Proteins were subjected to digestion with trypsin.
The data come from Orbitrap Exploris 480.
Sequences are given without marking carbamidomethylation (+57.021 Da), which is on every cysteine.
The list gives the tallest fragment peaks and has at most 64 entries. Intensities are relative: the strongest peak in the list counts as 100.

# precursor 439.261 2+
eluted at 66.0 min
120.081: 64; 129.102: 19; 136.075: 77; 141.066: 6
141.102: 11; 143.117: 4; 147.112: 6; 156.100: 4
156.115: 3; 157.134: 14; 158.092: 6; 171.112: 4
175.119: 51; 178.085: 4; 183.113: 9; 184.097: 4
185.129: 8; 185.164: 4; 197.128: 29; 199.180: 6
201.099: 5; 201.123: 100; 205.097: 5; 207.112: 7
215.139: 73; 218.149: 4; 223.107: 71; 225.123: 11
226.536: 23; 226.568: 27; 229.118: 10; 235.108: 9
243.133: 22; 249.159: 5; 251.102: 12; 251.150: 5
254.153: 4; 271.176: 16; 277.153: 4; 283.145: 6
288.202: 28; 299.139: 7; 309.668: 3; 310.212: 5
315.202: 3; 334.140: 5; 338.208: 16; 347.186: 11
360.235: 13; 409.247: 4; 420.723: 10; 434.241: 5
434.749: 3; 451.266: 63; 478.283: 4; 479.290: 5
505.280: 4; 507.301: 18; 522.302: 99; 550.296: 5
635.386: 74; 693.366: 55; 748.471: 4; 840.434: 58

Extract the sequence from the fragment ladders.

The uncharged mass of the precursor at m/z 439.261 (2+) is 876.507 Da.

From the C-terminus, the y series, with water plus one proton (19.018) as its origin:
y1 175.119: +156.101 = R
y2 288.202: +113.083 = L/I
y3 451.266: +163.064 = Y
y4 522.302: +71.036 = A
y5 635.386: +113.084 = L/I
y6 748.471: +113.085 = L/I
What remains between the final y ion and the whole peptide (MH+)? 129.04 = E

The peptide that matches is ELLAYLR, with a calculated mass of 876.507 Da. The masses do not tell L from I, so that choice is not read from the ladders.

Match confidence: secure
Annotation:
136.075: immonium Y
157.134: int(LA-CO)
158.092: y1-NH3
175.119: y1
185.129: int(LA)
207.112: int(AY-CO)
215.139: a2
225.123: b2-H2O
235.108: int(AY)
243.133: b2
249.159: int(YL-CO)
271.176: y2-NH3
277.153: int(YL)
288.202: y2
338.208: b3-H2O
409.247: b4-H2O
434.241: y3-NH3
451.266: y3
505.280: y4-NH3
522.302: y4
635.386: y5
748.471: y6
Looks chimeric with: DLSYFGEFGKR, charge 3, m/z 440.22; its peaks: b2 229.118, y3 360.235, y4 507.301, y6 693.366, y7 840.434